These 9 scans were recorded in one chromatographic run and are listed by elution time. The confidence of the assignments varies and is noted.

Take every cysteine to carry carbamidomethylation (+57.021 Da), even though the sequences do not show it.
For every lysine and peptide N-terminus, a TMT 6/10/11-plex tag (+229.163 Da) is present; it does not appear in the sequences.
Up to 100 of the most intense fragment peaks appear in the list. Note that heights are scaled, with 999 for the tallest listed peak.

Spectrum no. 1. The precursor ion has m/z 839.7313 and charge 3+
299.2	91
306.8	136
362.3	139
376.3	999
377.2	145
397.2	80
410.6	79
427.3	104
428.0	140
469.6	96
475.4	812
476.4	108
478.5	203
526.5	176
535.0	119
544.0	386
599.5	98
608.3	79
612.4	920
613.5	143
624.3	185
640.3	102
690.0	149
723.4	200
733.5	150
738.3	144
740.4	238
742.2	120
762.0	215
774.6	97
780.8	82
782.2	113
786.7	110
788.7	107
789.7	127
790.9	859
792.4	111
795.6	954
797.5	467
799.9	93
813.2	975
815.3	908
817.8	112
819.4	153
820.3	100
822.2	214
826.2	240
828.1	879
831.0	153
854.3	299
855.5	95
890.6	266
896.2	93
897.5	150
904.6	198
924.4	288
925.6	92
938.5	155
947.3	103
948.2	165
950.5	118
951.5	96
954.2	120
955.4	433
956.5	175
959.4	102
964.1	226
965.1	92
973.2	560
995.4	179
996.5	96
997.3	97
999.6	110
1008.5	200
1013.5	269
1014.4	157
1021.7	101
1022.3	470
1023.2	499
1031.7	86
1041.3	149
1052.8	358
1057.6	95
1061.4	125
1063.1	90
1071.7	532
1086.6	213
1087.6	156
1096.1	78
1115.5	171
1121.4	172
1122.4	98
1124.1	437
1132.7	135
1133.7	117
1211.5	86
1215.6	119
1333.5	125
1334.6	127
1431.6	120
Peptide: S(ph)QVNGEAGSYEMTNQHVK (confident)
Precursor error: -2.1 ppm
Backbone bonds with an ion: 14 of 17
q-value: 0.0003
Ions assigned:
y3^2: 306.8
y1: 376.3
y1 isotope: 377.2
b1: 397.2
b2-H3PO4: 427.3
y2: 475.4
y2 isotope: 476.4
y6^2: 478.5
y7^2: 544.0
y8^2: 608.3
y3: 612.4
y3 isotope: 613.5
b3: 624.3
b4-H3PO4: 640.3
y9^2: 690.0
y4-NH3: 723.4
y10^2: 733.5
b4: 738.3
y4: 740.4
y11^2: 762.0
y12^2: 797.5
y14^2: 890.6
b7-H3PO4: 897.5
b15-H3PO4^2: 904.6
b6: 924.4
b6 isotope: 925.6
y6-NH3 or y15-H2O^2: 938.5
y6: 955.4
y6 isotope: 956.5
b16-H3PO4^2: 973.2
b7: 995.4
b7 isotope: 996.5
b16^2 or b17-H3PO4^2: 1022.3
b17^2: 1071.7
y7: 1086.6
y7 isotope: 1087.6
y8: 1215.6
b11: 1431.6

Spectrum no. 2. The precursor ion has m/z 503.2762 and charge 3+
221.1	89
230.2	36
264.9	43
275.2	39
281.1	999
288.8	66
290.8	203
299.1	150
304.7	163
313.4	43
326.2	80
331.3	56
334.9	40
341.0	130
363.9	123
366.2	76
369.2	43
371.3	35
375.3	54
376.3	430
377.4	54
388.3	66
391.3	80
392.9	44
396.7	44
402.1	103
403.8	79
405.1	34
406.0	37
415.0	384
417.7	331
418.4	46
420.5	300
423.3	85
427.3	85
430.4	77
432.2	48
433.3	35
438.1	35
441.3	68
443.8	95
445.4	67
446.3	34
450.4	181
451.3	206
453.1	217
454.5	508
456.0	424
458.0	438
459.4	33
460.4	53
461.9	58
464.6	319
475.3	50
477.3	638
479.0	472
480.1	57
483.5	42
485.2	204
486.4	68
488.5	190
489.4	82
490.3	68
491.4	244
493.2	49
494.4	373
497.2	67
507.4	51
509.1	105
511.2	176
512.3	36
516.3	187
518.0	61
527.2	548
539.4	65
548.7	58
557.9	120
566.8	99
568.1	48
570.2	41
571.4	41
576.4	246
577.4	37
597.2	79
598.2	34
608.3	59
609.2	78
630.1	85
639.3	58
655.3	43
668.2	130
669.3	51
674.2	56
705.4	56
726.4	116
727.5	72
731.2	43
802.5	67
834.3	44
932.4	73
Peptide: TPT(ph)PPEVTK (likely); else T(ph)PTPPEVTK (unlikely)
The peaks do not settle the modification site.
Ions assigned (top candidate):
b4-H3PO4^2: 304.7
b1: 331.3
y1: 376.3
y1 isotope: 377.4
y5^2 or b5^2: 402.1
b6-H3PO4^2: 417.7
y6^2: 450.4
b6-H2O^2: 458.0
y2: 477.3
b3-H3PO4: 511.2
b3-H3PO4 isotope: 512.3
b7^2: 516.3
b8-H2O^2: 557.9
b8^2: 566.8
y3: 576.4
y3 isotope: 577.4
b4-H3PO4: 608.3
b3: 609.2
y5: 802.5
b6: 932.4

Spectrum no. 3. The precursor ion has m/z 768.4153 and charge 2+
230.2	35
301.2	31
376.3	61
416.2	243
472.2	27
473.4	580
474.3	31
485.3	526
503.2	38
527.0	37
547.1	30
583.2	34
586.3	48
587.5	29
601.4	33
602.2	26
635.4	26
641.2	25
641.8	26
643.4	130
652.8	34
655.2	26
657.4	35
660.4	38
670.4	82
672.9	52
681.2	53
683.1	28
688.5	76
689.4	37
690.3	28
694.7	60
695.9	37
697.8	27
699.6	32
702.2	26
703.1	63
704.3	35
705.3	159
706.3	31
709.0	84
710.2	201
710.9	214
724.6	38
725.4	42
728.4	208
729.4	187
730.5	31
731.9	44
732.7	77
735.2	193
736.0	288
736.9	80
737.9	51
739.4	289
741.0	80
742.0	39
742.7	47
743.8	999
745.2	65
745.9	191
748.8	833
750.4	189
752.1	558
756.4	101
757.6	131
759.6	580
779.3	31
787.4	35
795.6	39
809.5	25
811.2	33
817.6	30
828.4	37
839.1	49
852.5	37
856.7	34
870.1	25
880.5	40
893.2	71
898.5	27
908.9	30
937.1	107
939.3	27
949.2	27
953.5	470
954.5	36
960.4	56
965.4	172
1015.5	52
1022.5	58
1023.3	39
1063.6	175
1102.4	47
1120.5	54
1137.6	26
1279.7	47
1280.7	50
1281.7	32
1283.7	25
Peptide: ADS(ph)PVNGLPK (confident)
Precursor error: -0.1 ppm
Backbone bonds with an ion: 9 of 9
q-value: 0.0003
Ions assigned:
b1: 301.2
y1: 376.3
b2: 416.2
y2: 473.4
y2 isotope: 474.3
b3-H3PO4: 485.3
b3: 583.2
y3: 586.3
y4: 643.4
y5: 757.6
p-H2O^2: 759.6
b5: 779.3
b6-H3PO4: 795.6
b7-H3PO4: 852.5
y6: 856.7
y7: 953.5
y7 isotope: 954.5
b8-H3PO4: 965.4
b8: 1063.6
y8: 1120.5
y9-H3PO4: 1137.6

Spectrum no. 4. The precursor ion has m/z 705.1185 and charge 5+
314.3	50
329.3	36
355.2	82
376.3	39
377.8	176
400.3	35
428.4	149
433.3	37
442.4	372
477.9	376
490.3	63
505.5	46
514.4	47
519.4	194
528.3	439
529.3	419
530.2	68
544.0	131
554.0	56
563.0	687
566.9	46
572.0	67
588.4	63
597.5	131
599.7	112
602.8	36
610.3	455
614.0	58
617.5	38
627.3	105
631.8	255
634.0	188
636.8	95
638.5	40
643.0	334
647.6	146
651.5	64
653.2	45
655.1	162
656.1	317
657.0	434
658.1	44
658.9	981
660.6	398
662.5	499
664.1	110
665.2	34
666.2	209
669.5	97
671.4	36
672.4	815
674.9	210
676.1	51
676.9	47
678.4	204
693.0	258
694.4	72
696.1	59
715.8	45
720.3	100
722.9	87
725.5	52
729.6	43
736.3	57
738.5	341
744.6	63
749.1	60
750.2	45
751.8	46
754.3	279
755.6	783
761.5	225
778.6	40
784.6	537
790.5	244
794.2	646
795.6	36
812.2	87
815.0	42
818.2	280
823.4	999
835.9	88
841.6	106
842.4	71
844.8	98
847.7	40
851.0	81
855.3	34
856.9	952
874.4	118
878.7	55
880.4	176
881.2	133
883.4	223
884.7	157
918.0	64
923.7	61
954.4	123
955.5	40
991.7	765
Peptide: VAEPGAEATSSTGEES(ph)GS(ph)EHPPAVPMHNK (unlikely); else VAEPGAEATSS(ph)TGEES(ph)GSEHPPAVPMHNK (unlikely); else VAEPGAEATS(ph)STGEES(ph)GSEHPPAVPMHNK (unlikely); else VAEPGAEATSS(ph)TGEESGS(ph)EHPPAVPMHNK (unlikely)
The peaks do not settle the modification site.
Ions assigned (top candidate):
b1: 329.3
y1: 376.3
b2: 400.3
y5^2: 428.4
y6^2 or b8^2: 477.9
y2: 490.3
y3: 627.3
y15^3: 669.5
b6: 754.3
y19^3: 794.2
b15^2: 823.4
y21^3: 856.9
b7: 883.4
b8 or y6: 954.4

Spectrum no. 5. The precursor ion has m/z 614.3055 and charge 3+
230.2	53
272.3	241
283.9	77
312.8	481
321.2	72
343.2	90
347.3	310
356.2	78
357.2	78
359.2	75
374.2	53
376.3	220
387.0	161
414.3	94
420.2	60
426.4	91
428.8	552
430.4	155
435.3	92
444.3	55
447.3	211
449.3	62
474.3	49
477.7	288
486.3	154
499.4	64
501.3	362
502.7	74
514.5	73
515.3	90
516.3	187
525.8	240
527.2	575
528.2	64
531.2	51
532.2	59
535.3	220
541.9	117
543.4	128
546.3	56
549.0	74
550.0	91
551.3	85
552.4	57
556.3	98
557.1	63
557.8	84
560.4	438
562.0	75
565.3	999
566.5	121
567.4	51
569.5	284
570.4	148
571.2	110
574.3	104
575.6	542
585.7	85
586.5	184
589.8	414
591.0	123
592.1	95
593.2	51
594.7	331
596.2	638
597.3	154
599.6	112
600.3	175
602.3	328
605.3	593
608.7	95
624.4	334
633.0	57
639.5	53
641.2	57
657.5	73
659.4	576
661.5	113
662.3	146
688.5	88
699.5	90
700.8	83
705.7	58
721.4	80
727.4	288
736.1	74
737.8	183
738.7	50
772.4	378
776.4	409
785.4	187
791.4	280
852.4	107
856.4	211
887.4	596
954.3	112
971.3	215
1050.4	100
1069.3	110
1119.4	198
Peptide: ALSTGLDYS(ph)PPSAPR (confident)
Precursor error: -1.3 ppm
Backbone bonds with an ion: 12 of 14
Ions assigned:
y2: 272.3
y6^2: 312.8
y3: 343.2
y7-H3PO4^2: 347.3
b2: 414.3
y8-H3PO4^2: 428.8
y4: 430.4
b7^2: 444.3
y8^2: 477.7
y9-H3PO4^2: 486.3
b3: 501.3
b8^2: 525.8
y5: 527.2
y5 isotope: 528.2
y9^2: 535.3
b9-H3PO4^2: 560.4
b4: 602.3
y6: 624.4
b5: 659.4
b12-H3PO4^2: 700.8
b6: 772.4
b13-H2O^2: 776.4
y7: 791.4
y8-H3PO4: 856.4
b7: 887.4
y8: 954.3
b8: 1050.4
y9: 1069.3

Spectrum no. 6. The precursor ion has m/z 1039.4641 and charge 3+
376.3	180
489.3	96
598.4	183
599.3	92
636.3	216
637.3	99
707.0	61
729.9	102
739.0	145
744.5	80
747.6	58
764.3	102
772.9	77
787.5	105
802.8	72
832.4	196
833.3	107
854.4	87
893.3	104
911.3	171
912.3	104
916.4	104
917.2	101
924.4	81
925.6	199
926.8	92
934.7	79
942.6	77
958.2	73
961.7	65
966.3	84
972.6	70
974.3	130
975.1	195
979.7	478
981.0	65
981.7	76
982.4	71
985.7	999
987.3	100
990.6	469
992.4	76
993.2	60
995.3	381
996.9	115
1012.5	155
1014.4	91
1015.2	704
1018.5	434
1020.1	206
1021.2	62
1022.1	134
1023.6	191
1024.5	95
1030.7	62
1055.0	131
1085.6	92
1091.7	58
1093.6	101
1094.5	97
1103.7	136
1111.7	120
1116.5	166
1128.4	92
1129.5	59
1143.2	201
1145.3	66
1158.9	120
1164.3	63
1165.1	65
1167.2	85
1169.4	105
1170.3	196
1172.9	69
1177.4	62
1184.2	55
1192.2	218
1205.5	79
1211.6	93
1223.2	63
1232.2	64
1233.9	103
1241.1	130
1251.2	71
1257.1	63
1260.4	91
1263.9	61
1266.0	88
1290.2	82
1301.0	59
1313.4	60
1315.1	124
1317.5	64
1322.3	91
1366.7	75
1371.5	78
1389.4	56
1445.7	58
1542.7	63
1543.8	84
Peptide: RPDYAPM(ox)ES(ph)SDEEDEEFQFIK (possible); else RPDYAPM(ox)ESS(ph)DEEDEEFQFIK (possible)
The peaks do not settle the modification site.
Ions assigned (top candidate):
y1: 376.3
y2: 489.3
b3: 598.4
b3 isotope: 599.3
y3: 636.3
y3 isotope: 637.3
b11-H3PO4^2: 739.0
y4: 764.3
b5: 832.4
b5 isotope: 833.3
y5 or b6-H2O: 911.3
b14-H3PO4^2: 925.6
b14^2: 974.3
y6-NH3: 1023.6
y6-NH3 isotope: 1024.5
b16^2: 1103.7
y16^2: 1143.2
y7 or y17-H2O^2: 1169.4
b18-H3PO4^2: 1192.2
b8: 1205.5
b18^2: 1241.1
y18^2: 1260.4
b20-H3PO4^2: 1322.3
y10: 1542.7

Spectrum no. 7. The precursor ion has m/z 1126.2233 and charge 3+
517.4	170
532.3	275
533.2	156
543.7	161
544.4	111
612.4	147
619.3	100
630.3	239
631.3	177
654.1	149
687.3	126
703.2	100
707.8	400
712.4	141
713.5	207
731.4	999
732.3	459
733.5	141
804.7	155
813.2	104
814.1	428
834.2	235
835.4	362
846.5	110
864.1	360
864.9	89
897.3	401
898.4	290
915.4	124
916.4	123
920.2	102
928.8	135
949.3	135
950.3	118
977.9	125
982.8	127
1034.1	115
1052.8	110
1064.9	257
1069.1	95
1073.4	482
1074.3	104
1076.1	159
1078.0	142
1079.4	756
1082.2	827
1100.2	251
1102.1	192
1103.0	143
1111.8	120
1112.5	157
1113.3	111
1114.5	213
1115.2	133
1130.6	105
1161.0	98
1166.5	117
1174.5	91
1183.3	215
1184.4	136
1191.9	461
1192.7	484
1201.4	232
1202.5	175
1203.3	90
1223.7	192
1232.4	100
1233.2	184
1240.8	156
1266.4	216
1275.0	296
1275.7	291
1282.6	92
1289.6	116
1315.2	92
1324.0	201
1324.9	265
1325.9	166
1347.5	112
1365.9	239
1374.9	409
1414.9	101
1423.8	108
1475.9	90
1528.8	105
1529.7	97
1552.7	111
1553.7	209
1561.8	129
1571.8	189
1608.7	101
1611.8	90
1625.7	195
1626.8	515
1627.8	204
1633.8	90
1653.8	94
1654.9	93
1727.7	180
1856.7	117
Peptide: TVSLTPS(ph)PTTQVETPDLVDHDNTSPLFR (possible); else TVSLTPSPTT(ph)QVETPDLVDHDNTSPLFR (unlikely); else TVSLTPSPT(ph)TQVETPDLVDHDNTSPLFR (unlikely)
The peaks do not settle the modification site.
Ions assigned (top candidate):
y4: 532.3
y9^2: 543.7
y5: 619.3
b4: 630.3
y12^2: 707.8
b5: 731.4
b5 isotope: 732.3
y15^2: 864.1
y16^2: 928.8
y8: 949.3
y17^2: 977.9
b18-H2O^2: 1079.4
y21^2: 1191.9
y10: 1201.4
y10 isotope: 1202.5
y11-H2O: 1282.6
b12-H3PO4: 1423.8
y14-NH3: 1608.7
y14: 1625.7
b14-H3PO4: 1653.8
b14-H3PO4 isotope: 1654.9

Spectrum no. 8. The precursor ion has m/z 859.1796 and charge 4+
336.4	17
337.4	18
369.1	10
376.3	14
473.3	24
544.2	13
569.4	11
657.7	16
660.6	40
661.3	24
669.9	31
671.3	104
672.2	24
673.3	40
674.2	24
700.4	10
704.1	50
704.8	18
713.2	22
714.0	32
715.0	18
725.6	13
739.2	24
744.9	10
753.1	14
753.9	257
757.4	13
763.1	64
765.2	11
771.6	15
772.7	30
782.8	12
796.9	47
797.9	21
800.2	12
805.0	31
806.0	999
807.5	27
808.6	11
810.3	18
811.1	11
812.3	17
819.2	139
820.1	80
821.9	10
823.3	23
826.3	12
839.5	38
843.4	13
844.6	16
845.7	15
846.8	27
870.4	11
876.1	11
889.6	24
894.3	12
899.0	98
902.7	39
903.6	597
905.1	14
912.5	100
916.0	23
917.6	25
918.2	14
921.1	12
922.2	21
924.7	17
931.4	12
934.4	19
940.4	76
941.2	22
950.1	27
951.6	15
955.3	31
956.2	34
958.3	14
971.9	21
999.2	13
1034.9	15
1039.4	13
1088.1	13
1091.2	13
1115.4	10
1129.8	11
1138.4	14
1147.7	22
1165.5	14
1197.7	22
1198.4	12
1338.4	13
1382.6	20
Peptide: SLS(ph)PEDAESLSVLSVPSPDTANQEPTPK (likely); else S(ph)LSPEDAESLSVLSVPSPDTANQEPTPK (unlikely)
The peaks do not settle the modification site.
Ions assigned (top candidate):
y2: 473.3
y4: 671.3
y4 isotope: 672.2
b12-H2O^2: 753.9
y13^2: 806.0
b13^2: 819.2
b5: 823.3
y15^2: 899.0
b15-H2O^2: 903.6
b15^2: 912.5
b21-H3PO4^2: 1147.7

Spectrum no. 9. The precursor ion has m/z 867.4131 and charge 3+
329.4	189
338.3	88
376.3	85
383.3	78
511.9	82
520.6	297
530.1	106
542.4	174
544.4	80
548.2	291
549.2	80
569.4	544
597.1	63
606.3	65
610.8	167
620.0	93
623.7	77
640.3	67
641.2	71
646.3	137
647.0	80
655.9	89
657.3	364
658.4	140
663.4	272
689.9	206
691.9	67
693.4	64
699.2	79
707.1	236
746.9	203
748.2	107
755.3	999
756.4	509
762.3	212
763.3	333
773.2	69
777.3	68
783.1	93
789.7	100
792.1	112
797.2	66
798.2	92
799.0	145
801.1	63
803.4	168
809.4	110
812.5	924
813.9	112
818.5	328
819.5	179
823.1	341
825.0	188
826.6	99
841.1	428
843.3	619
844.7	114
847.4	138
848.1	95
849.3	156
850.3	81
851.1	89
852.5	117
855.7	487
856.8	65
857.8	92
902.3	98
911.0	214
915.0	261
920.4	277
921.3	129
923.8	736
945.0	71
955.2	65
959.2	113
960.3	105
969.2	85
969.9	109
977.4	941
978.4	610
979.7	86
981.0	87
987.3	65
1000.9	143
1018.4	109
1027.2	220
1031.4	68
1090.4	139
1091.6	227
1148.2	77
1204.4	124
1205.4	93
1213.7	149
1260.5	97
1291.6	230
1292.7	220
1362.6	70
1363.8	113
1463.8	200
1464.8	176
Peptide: RS(ph)SDPLGDTASNLGSAVDELMR (possible); else RSS(ph)DPLGDTASNLGSAVDELMR (unlikely)
The peaks do not settle the modification site.
Ions assigned (top candidate):
b4-H3PO4^2: 329.4
b7^2: 511.9
y4: 548.2
y4 isotope: 549.2
b8^2: 569.4
b10-H3PO4^2: 606.3
b9^2: 620.0
b3: 640.3
y12^2 or y5-NH3: 646.3
b4-H3PO4: 657.3
b4-H3PO4 isotope: 658.4
y5: 663.4
b11-H2O^2: 689.9
b12-H2O^2: 746.9
b4: 755.3
b4 isotope: 756.4
y6: 762.3
b13-H3PO4^2: 763.3
b14-H3PO4^2: 792.1
b13-H2O^2: 803.4
b13^2: 812.5
y16^2: 818.5
b14^2: 841.1
b5: 852.5
b16-H2O^2: 911.0
y18^2: 923.8
b17^2: 969.9
y9: 977.4
y9 isotope: 978.4
y19^2: 981.0
b18^2: 1027.2
y10: 1090.4
b19^2: 1091.6
b20^2: 1148.2
b21^2: 1213.7
y12: 1291.6
y12 isotope: 1292.7
y13: 1362.6
y14: 1463.8
y14 isotope: 1464.8

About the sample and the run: The biological source of the sample is Homo sapiens. Conditions of this sample: strain: HEK293T; material: cells; extract: phosphopeptide enrichment (Fe-NTA); fraction: 5. Cleaved with trypsin. MS instrument: Orbitrap Fusion Lumos | fragmentation: CID. Fragment m/z values are accurate only to about 0.5.